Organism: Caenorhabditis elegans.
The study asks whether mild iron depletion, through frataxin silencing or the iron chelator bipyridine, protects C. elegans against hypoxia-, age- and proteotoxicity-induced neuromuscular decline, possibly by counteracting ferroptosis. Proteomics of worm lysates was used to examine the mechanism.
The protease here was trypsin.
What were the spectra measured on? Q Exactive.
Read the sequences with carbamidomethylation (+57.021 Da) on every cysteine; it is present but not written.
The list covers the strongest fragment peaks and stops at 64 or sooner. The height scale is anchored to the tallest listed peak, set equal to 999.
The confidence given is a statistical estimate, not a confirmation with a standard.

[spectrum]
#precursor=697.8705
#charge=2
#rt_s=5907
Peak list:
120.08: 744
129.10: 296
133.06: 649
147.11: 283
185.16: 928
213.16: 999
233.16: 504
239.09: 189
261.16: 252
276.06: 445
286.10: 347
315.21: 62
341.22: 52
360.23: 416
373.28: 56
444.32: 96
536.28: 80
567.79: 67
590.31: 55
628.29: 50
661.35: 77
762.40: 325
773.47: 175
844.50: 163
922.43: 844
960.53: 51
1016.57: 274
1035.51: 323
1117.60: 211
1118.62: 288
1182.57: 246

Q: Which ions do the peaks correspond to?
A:
147.11,y1
590.31,y5
661.35,y6
762.40,y7
922.43,y8
1035.51,y9
1182.57,y10
213.16,b2
360.23,b3
129.10,y1-H2O
185.16,a2
233.16,int. LF-CO
261.16,int. LF
120.08,imm. F

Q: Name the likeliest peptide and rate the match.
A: VLFICTANEISK
Confidence: 99%

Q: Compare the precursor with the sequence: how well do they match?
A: Compared with the calculated m/z (697.8710), the error amounts to -0.8 ppm.

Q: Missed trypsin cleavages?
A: None present.